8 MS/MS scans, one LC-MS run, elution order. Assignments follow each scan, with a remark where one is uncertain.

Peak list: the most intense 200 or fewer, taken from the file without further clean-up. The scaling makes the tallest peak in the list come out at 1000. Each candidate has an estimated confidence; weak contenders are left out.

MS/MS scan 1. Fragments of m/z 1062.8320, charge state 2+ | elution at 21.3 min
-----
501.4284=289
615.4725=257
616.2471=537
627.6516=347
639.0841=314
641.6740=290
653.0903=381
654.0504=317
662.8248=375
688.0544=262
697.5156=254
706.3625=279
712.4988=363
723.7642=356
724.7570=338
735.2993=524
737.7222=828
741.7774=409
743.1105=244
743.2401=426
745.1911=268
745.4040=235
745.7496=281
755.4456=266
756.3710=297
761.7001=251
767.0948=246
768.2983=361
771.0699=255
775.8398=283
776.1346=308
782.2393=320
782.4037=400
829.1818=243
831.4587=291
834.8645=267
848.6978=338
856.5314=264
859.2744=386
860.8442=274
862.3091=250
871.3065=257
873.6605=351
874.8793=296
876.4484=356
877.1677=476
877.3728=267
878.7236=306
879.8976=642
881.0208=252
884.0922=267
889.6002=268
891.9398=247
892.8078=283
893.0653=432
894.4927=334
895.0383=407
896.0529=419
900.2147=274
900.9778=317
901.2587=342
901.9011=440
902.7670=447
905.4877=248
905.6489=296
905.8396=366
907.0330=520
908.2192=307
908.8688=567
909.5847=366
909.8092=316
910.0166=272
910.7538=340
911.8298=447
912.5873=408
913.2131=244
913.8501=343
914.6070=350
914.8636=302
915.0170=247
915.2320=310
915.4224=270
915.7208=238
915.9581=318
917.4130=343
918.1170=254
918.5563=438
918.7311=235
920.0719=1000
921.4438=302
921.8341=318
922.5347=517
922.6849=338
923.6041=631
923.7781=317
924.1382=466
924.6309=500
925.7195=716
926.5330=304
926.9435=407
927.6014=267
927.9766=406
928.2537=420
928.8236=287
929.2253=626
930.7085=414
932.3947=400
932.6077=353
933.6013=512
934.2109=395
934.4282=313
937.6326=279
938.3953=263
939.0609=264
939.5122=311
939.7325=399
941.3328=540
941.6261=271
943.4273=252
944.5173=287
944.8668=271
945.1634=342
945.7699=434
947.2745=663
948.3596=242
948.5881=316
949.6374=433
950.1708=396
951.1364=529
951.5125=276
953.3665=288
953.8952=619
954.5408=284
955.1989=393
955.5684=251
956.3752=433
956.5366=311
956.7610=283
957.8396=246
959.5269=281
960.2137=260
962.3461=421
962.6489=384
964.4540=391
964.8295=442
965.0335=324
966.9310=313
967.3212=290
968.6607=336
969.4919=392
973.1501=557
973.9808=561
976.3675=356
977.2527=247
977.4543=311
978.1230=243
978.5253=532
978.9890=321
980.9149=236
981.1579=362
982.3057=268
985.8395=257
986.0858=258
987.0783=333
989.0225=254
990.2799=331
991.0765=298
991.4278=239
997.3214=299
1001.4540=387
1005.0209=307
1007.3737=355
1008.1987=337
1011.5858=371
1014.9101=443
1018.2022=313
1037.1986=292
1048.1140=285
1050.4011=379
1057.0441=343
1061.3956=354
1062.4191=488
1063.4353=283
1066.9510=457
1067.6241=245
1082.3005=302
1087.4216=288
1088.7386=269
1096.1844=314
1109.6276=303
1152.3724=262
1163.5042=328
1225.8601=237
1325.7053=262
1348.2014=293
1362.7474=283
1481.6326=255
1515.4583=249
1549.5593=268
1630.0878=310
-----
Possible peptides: no peptide assigned

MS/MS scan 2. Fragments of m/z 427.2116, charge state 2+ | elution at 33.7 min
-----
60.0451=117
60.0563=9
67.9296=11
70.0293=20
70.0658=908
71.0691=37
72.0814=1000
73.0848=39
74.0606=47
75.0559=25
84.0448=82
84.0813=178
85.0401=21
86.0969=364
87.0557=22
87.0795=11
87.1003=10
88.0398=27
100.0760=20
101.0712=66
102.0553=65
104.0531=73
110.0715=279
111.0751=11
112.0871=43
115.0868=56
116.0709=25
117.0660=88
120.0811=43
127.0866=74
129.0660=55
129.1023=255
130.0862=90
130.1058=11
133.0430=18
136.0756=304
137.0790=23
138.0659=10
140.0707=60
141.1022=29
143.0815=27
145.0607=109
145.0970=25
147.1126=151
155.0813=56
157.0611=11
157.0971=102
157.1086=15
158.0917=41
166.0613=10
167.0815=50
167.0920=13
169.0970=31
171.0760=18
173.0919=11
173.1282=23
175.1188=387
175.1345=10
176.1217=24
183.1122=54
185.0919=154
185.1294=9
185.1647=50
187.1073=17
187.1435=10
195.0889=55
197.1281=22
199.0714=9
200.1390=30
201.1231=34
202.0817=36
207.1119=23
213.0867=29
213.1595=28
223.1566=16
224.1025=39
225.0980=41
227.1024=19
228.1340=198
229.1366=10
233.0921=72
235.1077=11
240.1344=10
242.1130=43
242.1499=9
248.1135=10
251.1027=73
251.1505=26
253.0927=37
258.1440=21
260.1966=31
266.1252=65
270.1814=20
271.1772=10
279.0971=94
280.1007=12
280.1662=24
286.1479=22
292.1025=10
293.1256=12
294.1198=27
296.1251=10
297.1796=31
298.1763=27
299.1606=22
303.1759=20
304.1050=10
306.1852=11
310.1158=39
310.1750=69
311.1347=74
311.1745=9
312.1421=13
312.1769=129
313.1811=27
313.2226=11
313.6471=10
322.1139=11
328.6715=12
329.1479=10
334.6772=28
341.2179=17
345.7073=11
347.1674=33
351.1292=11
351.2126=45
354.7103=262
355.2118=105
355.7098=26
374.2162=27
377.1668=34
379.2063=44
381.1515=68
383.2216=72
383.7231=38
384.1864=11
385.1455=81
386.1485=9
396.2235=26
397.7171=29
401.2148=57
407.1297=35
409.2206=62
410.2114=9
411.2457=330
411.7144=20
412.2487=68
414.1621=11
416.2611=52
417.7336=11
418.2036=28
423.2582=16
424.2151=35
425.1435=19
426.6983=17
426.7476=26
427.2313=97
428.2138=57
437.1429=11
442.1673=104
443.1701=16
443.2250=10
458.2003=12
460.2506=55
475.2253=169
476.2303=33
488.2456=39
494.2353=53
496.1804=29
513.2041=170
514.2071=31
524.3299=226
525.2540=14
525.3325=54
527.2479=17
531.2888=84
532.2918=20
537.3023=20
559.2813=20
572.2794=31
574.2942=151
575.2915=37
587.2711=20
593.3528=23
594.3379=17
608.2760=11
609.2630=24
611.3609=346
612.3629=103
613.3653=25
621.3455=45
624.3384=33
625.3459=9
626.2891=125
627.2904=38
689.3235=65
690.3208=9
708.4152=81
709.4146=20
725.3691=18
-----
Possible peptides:
#1 SPPPDGQR: uncertain, 45%
Assigned peaks:
mz,ion
70.0658,imm. P
175.1188,y1
475.2253,y4
185.0919,b2
60.0451,a1
157.0971,a2
84.0448,imm. Q-NH3
101.0712,imm. Q
167.0815,b2-H2O
112.0871,imm. R-NH3
158.0917,y1-NH3
71.0691,imm. P isotope
476.2303,y4 isotope
572.2794,y5
418.2036,prec-H2O 2+
88.0398,imm. D
176.1217,y1 isotope
286.1479,y2-NH3
303.1759,y2
157.1086,y1-H2O
458.2003,y4-NH3

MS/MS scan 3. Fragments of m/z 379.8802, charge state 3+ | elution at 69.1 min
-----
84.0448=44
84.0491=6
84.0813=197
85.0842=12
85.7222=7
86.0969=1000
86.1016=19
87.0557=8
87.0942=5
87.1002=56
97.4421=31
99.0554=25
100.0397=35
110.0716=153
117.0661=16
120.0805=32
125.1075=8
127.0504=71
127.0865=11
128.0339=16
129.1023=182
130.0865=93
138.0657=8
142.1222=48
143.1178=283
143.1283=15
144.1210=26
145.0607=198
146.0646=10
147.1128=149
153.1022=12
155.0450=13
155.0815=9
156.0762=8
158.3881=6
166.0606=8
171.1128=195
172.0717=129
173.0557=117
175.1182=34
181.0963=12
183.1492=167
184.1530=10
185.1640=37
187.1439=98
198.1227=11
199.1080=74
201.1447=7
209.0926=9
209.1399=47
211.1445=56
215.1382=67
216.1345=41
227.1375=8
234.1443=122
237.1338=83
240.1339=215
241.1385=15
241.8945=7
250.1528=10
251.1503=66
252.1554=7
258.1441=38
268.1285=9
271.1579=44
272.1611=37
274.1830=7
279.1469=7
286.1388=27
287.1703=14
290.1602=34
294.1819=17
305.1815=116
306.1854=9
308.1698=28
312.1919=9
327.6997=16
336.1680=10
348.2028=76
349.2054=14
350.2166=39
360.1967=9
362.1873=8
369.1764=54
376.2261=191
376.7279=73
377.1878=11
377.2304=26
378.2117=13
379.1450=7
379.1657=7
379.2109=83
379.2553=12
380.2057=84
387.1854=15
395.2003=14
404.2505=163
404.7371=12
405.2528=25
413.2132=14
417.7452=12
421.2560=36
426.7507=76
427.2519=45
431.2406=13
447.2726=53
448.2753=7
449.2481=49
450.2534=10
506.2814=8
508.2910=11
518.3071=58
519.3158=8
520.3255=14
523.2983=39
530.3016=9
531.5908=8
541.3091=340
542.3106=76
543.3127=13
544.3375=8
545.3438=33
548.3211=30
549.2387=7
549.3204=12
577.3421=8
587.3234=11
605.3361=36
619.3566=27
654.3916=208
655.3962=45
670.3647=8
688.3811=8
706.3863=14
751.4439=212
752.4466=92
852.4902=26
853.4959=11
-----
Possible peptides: no confident match

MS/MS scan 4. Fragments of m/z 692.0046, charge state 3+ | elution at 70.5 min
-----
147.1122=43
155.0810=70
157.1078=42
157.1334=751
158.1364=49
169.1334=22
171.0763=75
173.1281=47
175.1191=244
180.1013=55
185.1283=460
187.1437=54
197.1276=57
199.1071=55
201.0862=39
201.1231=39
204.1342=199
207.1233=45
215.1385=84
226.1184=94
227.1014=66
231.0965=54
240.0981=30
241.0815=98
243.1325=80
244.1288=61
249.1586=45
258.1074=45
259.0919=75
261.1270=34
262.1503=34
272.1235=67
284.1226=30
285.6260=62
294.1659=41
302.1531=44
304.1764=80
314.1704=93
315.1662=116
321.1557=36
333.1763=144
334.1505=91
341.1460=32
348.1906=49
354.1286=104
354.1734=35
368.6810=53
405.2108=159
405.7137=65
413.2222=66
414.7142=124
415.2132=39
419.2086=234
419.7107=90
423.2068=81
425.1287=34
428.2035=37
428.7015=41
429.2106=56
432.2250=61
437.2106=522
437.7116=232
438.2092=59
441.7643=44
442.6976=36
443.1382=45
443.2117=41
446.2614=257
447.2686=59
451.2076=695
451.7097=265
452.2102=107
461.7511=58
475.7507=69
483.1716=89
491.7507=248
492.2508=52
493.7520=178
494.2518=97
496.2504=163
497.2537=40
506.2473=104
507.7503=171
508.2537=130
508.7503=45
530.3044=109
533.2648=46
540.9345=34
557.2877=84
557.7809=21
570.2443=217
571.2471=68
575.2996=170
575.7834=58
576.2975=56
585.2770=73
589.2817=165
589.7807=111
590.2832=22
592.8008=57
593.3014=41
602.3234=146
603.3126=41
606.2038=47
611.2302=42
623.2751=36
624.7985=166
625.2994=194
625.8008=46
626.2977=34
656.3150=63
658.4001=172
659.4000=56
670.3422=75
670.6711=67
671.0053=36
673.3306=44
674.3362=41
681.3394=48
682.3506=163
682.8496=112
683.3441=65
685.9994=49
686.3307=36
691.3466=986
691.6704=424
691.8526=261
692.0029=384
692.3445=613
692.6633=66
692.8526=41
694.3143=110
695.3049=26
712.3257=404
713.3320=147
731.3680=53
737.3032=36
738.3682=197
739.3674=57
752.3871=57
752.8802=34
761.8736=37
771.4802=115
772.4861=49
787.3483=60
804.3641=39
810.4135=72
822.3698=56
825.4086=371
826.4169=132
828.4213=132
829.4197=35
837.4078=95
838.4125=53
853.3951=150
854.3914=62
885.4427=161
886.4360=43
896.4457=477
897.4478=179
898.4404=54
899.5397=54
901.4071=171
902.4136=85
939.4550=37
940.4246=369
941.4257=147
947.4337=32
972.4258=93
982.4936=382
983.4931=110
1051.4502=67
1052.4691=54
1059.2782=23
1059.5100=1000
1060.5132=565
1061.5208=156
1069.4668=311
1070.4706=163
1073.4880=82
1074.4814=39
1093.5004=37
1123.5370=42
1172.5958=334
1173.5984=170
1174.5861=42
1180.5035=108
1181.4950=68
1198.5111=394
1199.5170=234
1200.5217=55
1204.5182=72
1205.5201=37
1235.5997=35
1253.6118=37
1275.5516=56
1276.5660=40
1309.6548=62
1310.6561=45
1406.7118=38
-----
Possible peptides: unidentified

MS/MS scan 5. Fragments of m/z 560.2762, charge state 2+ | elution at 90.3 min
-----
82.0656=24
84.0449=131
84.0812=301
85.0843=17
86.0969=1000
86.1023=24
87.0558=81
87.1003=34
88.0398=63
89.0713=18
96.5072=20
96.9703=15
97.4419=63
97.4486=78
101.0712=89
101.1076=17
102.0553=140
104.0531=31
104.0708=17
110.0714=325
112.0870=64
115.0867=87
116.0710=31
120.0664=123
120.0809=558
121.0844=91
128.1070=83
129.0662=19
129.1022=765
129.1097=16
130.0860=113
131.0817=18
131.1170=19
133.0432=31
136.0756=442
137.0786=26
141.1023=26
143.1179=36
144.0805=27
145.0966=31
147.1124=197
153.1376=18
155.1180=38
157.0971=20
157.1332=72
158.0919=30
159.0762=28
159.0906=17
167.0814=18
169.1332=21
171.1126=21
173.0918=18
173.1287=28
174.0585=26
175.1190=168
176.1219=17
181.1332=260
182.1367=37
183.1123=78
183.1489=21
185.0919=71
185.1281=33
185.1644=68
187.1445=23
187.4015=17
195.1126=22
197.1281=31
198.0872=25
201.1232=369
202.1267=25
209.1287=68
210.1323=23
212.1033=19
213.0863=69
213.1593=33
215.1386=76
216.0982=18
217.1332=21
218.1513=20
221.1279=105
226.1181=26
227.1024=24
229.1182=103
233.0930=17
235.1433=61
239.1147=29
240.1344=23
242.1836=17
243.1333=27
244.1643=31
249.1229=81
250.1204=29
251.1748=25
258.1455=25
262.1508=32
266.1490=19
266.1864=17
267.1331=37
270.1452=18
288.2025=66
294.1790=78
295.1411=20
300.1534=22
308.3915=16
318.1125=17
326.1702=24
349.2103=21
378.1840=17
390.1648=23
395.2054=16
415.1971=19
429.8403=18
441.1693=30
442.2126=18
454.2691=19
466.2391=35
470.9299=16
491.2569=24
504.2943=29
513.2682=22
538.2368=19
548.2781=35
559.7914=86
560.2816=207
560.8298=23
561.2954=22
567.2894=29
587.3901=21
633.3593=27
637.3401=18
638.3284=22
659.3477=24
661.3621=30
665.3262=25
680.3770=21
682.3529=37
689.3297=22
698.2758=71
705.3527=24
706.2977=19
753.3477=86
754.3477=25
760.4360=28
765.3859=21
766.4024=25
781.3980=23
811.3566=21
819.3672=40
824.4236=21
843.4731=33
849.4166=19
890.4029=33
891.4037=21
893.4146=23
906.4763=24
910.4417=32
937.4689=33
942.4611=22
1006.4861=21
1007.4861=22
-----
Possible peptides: unassigned
A peptide near this m/z would explain some peaks: KIPDNNPFDATAGYR/3 at m/z 560.28, with y1 175.1190, y3 395.2054, b4 454.2691, y4 466.2391, y5 567.2894, y6 638.3284, b6 682.3529, y7 753.3477

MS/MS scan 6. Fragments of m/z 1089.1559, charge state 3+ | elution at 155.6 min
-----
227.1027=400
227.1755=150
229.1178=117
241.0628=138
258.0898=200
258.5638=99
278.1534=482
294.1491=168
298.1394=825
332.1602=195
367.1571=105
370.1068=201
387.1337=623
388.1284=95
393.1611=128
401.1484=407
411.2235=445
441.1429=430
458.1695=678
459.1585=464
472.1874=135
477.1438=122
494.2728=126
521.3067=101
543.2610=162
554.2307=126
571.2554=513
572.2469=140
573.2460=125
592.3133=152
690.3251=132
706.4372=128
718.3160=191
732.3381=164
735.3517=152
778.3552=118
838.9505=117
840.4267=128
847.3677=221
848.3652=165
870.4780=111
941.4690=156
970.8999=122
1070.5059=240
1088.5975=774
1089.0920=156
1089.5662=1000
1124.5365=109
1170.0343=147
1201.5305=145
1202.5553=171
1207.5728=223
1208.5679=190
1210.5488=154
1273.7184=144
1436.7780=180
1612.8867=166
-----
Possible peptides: no peptide assigned

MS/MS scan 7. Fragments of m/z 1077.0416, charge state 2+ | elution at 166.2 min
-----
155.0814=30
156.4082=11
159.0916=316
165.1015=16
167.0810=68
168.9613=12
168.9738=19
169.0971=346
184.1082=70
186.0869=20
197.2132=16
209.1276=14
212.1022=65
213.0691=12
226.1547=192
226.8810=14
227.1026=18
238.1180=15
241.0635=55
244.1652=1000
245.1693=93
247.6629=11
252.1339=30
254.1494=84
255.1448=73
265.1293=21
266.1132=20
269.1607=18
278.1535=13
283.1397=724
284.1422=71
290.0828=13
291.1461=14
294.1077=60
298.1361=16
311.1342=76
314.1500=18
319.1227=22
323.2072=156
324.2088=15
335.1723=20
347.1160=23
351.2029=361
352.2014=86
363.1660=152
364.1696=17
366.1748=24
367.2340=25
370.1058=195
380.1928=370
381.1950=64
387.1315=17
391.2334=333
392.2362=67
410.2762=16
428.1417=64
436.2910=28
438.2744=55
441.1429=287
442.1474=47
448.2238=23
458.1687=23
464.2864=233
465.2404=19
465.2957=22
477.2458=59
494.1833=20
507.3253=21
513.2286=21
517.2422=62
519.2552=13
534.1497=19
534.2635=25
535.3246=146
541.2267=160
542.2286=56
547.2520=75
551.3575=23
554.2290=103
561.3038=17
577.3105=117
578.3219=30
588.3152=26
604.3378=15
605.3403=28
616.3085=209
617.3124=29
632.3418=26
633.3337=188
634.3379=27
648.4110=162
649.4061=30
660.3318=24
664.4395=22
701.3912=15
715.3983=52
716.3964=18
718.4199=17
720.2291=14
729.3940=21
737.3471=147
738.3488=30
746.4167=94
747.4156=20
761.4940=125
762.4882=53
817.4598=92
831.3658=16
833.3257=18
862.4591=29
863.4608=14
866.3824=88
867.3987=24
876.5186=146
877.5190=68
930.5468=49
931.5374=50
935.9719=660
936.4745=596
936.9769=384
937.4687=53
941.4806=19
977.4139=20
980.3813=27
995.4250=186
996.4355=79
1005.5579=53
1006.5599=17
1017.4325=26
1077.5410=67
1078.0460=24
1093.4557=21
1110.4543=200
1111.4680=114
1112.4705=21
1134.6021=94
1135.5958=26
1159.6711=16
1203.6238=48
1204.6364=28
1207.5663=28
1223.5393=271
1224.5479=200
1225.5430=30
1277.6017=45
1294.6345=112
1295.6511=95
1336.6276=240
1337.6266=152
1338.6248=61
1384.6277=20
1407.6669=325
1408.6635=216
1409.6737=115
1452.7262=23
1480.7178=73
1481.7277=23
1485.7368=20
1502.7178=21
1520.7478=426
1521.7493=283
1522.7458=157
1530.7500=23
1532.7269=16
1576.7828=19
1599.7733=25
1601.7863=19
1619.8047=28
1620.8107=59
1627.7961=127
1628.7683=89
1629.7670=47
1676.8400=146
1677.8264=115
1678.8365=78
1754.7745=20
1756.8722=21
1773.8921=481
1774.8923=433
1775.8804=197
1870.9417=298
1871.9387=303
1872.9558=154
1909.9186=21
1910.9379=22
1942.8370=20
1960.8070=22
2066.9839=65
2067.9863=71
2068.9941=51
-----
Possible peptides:
#1 PANPPGVLALLDEEC(cam)WFPK: probable, 90%
Assigned peaks:
mz,ion
244.1652,y2
283.1397,b3
935.9719,y16 2+
936.4745,y16 2+ isotope
1773.8921,y15
1774.8923,y15 isotope
1520.7478,y12
936.9769,y16 2+ 2nd isotope
380.1928,b4
351.2029,int PPGV
169.0971,b2
391.2334,y3
1407.6669,y11
159.0916,imm. W
1871.9387,y16 isotope
1870.9417,y16
1521.7493,y12 isotope
1223.5393,y9
1336.6276,y10
464.2864,int PPGVL
1408.6635,y11 isotope
616.3085,b7-NH3
1110.4543,y8
1224.5479,y9 isotope
226.1547,y2-H2O
633.3337,b7
995.4250,y7
1522.7458,y12 2nd isotope
1872.9558,y16 2nd isotope
1337.6266,y10 isotope
363.1660,b4-NH3
737.3471,y5
535.3246,int PPGVLA
1676.8400,y14
577.3105,y4
1409.6737,y11 2nd isotope
746.4167,b8
245.1693,y2 isotope
817.4598,b9
866.3824,y6
254.1494,int PGV
996.4355,y7 isotope
255.1448,a3
284.1422,b3 isotope
184.1082,int NP-CO
392.2362,y3 isotope
212.1022,int NP
381.1950,b4 isotope
517.2422,b6-NH3
1338.6248,y10 2nd isotope
477.2458,b5
438.2744,int PGVLA
930.5468,b10
252.1339,int PPG
1225.5430,y9 2nd isotope
155.0814,int PG
738.3488,y5 isotope
617.3124,b7-NH3 isotope
1619.8047,y13
605.3403,a7
634.3379,b7 isotope
534.2635,b6
367.2340,int PGVL
366.1748,int NPPG
551.3575,int PGVLAL
347.1160,int C(cam)W
319.1227,int C(cam)W-CO
1910.9379,b17 isotope
1756.8722,y15-NH3
1502.7178,y12-H2O
729.3940,b8-NH3
265.1293,b3-H2O
1909.9186,b17
186.0869,int AN
494.1833,int C(cam)WF
977.4139,y7-H2O
266.1132,b3-NH3
747.4156,b8 isotope
1576.7828,b15
1601.7863,y13-H2O
534.1497,int DEEC(cam)
718.4199,a8
364.1696,b4-NH3 isotope
290.0828,int EC(cam)

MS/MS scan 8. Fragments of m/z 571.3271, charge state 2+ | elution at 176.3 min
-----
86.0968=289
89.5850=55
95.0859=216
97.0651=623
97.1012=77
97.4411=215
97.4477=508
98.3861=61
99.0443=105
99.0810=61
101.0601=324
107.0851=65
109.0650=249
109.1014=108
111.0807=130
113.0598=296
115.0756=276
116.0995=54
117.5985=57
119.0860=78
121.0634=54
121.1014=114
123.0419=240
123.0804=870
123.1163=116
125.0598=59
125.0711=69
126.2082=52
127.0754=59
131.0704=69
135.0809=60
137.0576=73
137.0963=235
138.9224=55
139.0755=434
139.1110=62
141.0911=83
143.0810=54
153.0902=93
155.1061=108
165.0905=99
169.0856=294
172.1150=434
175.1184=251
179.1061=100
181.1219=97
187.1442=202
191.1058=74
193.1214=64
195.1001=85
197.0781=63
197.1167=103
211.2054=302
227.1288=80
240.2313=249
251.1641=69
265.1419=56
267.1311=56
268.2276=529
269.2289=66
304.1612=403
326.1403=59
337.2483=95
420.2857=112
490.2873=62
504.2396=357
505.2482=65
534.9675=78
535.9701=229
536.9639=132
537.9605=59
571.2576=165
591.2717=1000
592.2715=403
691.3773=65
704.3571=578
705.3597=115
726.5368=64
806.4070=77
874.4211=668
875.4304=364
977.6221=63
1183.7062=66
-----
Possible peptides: not identified

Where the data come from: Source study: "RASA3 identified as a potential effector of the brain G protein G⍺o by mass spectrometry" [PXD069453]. The sample derives from Mus musculus. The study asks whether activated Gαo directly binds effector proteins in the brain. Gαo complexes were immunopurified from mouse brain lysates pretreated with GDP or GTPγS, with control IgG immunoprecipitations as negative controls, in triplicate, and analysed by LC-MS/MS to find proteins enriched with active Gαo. Conditions of this sample: material: whole brain lysate immunoprecipitate; treatment: anti-Gαo IP, GDP; dose: 100 µM nucleotide; extract: gel plug in-gel tryptic digest. Proteins were cut into peptides with trypsin. Note that the data were acquired on Q Exactive Plus with HCD fragmentation.